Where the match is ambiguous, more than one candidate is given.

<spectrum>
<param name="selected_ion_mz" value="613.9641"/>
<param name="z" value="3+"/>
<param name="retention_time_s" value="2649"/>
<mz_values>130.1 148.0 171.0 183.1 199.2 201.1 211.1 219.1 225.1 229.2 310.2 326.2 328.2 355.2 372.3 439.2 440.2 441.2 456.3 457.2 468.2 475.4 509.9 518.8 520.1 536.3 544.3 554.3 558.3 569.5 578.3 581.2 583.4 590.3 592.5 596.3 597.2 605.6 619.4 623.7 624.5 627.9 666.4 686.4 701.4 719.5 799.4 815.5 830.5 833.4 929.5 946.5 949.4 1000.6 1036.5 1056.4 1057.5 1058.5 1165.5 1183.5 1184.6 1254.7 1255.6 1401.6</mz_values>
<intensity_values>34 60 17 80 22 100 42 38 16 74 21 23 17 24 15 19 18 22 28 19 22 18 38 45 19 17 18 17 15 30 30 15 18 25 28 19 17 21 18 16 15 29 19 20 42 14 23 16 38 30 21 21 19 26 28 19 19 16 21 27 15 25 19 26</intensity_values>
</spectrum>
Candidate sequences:
1. VEPLPTEQLNEHSFAE: 99%
PTMs: none
Mass error: +1.0 ppm
Explained intensity: 33%
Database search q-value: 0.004
Precursor neutral mass: 1838.870 Da
Order taken from the database: V1-E2, T6-Q8, N10-E11, H12-F14
Matched peaks: 130.1 = y1-H2O, 148.0 = y1, 201.1 = a2, 211.1 = b2-H2O, 219.1 = y2, 229.2 = b2, 326.2 = b3, 536.3 = b5, 590.3 = y5, 619.4 = b6-H2O, 701.4 = y12²⁺, 833.4 = y7, 946.5 = y8, 1401.6 = y12

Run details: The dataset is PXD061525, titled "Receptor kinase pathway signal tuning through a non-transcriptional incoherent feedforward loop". The sample originates from Arabidopsis thaliana. The sample: treatment: CLE45 peptide; material: roots; dose: 20 nM; time: 3 h treatment; extract: anti-GFP immunoprecipitate, gel lane 15-250 kDa. The protease here was trypsin. Which instrument? Orbitrap Fusion. Fragment tolerance: 0.5 m/z.